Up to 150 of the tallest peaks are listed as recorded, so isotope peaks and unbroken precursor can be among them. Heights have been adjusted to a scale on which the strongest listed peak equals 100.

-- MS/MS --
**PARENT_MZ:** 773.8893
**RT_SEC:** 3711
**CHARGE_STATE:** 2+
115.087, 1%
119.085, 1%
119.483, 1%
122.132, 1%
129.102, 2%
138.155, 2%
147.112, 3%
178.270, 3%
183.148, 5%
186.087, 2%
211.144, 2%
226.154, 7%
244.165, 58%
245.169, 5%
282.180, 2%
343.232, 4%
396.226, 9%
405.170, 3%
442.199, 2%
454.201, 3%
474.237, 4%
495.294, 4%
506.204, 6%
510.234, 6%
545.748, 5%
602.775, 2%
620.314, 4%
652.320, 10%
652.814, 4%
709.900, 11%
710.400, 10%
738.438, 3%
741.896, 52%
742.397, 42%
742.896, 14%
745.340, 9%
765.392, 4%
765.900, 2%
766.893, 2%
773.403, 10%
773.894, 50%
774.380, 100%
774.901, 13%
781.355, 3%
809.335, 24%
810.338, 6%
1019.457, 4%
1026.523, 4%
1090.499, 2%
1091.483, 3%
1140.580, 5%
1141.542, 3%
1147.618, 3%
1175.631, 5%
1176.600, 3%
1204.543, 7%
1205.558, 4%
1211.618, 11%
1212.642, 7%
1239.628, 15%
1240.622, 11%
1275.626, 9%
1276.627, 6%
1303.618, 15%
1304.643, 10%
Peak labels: y(1)-H2O (129.10), y(1) (147.11), int. PI-CO (183.15), int. AN (186.09), int. PI (211.14), y(2)-H2O (226.15), y(2) (244.17), y(2) M+1 (245.17), int. PIA (282.18), y(3) (343.23), int. PIAN (396.23), b(7)²⁺ (405.17), int. PIANV (495.29), b(4) (506.20), b(9)²⁺ (510.23), b(10)²⁺ (545.75), b(11)²⁺ (602.78), b(12)²⁺ (652.32), y(7) (738.44), b(7) (809.34), b(7) M+1 (810.34), b(9) (1019.46), b(10) (1090.50), b(11) (1204.54), b(12) (1303.62)
Suggested sequence: RSM[Oxidation]DGM[Oxidation]VPIANVPK
Chance of being right: 95%
Chemical formula: C64H111N19O21S2
Theoretical neutral mass: 1545.7643 Da
Matched intensity: 31%
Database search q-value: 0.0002
Order not fixed by the main ion series: R1-D4, G5-V7, P8-I9

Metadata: Sample conditions: organism: Saccharomyces cerevisiae. Protease used: trypsin. These are HCD spectra.